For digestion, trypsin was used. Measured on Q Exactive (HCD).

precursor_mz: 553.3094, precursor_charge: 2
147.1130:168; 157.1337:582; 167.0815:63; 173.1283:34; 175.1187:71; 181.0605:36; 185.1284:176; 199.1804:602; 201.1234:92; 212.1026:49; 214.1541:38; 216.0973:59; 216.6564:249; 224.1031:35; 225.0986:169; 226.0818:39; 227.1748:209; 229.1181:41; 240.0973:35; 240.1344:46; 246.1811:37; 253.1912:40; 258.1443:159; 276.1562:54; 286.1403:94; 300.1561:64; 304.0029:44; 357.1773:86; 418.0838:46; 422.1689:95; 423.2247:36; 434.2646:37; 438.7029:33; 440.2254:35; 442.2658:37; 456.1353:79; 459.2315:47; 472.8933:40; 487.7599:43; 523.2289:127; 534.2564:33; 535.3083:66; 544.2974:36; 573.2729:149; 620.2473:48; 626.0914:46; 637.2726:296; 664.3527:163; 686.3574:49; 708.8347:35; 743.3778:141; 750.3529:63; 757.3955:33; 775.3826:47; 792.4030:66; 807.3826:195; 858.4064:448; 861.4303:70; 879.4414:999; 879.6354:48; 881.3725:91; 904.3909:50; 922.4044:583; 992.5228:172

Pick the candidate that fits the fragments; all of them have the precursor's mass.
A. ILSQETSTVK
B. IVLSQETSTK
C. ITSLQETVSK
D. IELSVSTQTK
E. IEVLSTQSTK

Answer: A (ILSQETSTVK).

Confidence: very strong, 99%
Annotated peaks: 147.1130 is y1+, 199.1804 is a2+, 227.1748 is b2+, 246.1811 is y2+, 434.2646 is y4+, 440.2254 is y8++, 442.2658 is b4+, 487.7599 is y9-H2O++, 535.3083 is y5+, 544.2974 is parent-H2O++, 664.3527 is y6+, 775.3826 is y7-NH3+, 792.4030 is y7+, 861.4303 is y8-H2O+, 879.4414 is y8+, 992.5228 is y9+
Probable co-eluting peptide: AIDGLNSNM(+15.99)R, 2+, precursor 553.77. Ions: 175.1187 is y1+, 185.1284 is b2+, 300.1561 is b3+, 357.1773 is b4+, 523.2289 is y4+, 637.2726 is y5+, 750.3529 is y6+, 807.3826 is y7+, 922.4044 is y8+